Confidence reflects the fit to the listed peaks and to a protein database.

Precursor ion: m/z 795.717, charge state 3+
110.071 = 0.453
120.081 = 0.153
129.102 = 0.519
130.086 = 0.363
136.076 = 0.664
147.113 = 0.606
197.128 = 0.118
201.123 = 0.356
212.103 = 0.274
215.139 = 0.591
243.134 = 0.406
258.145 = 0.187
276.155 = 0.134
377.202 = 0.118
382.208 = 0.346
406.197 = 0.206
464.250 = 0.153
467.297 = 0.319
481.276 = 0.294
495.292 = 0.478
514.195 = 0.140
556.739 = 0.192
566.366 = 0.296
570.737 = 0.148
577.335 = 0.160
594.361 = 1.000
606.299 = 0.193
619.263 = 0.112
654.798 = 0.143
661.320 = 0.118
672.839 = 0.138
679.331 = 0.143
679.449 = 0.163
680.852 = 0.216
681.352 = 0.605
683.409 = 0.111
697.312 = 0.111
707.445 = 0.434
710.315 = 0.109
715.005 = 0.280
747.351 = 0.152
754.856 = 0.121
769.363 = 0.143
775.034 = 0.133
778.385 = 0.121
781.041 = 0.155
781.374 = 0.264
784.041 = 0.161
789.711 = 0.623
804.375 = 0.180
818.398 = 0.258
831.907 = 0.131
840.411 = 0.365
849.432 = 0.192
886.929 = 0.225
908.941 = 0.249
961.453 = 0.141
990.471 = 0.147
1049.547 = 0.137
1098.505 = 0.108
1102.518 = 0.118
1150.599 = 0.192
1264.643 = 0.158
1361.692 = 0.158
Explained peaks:
mz,ion
110.071,H immonium
129.102,y1-H2O+
130.086,y1-NH3+
136.076,Y immonium
147.113,y1+
197.128,int PV
201.123,int VT
215.139,a2+
243.134,b2+
258.145,y2-H2O+
276.155,y2+
377.202,y3+
406.197,b3+
514.195,b8++
570.737,b9++
619.263,b10++
661.320,y6-H2O+
679.331,y6+
710.315,b12-H2O++
715.005,y19+++
778.385,y7+
789.711,parent-H2O+++
804.375,b14++
831.907,y16-NH3++
840.411,y16++
849.432,y8+
908.941,y17++
961.453,b17++
990.471,y18++
1049.547,y10+
Rank 1: EIYYHGEPIPVTVAVTNSTEK + a potassium ion in place of a proton (+37.956 Da) (site open)
Certainty: 90%
Other possibilities: none in contention
Protein: S-arrestin (SAG, P08168)
Residues: 212-232
Species: Bos taurus
Neutral mass: 2384.129 Da

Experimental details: Source organism: Bos taurus. Experimental condition: material: rod outer segment membranes. Proteins were subjected to digestion with trypsin. Mass spectrometer: Orbitrap Exploris 480. Fragmentation method: HCD.